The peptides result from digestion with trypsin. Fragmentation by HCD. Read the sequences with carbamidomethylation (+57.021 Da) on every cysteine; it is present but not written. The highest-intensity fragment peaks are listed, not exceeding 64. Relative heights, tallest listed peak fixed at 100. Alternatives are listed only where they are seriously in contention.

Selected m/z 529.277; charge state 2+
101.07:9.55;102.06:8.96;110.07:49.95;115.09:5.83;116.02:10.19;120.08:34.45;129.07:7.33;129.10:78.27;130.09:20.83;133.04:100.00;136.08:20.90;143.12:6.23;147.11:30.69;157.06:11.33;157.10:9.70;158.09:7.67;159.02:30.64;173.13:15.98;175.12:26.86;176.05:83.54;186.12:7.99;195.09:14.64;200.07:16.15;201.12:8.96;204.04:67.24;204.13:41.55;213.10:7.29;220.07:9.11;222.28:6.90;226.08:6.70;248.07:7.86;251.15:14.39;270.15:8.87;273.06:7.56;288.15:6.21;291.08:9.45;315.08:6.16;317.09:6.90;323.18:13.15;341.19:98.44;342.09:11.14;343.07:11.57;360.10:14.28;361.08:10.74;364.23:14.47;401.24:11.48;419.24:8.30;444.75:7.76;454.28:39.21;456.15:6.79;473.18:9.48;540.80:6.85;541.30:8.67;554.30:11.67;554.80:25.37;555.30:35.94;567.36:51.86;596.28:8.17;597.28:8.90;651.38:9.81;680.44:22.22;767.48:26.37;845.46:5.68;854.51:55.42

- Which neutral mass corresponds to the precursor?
  1056.539 Da, from (m/z − 1.00728) × 2.

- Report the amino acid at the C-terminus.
  Lysine (K)

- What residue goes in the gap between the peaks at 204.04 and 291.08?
  The residue mass of serine (S) is 87.03, which matches the gap of 87.04.

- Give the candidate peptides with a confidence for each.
  (carb)-CSSILLHGK, almost certain

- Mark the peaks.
  110.07  imm. H
129.10  y_1-H2O
130.09  y_1-NH3
133.04  imm. C(cam)
147.11  y_1
173.13  internal SI-CO
176.05  a_1
186.12  y_2-H2O
195.09  internal HG
201.12  internal SI
204.04  b_1
204.13  y_2
251.15  internal LH
270.15  internal SSI-H2O
273.06  b_2-H2O
288.15  internal SSI
291.08  b_2
323.18  y_3-H2O
341.19  y_3
360.10  b_3-H2O
364.23  internal LLH
401.24  internal SSIL
419.24  y_8-NH3++
454.28  y_4
473.18  b_4-H2O
567.36  y_5
680.44  y_6
767.48  y_7
854.51  y_8

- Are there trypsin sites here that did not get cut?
  The peptide contains none.

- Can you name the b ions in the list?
  b1 and b2.

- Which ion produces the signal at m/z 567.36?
  At m/z 567.36 the ion is y_5, which denotes the last 5 residues (LLHGK), charge 1+.

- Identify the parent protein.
  Sodium/potassium-transporting ATPase subunit alpha-1 (ATP1A1, P05023), residues 518 to 526.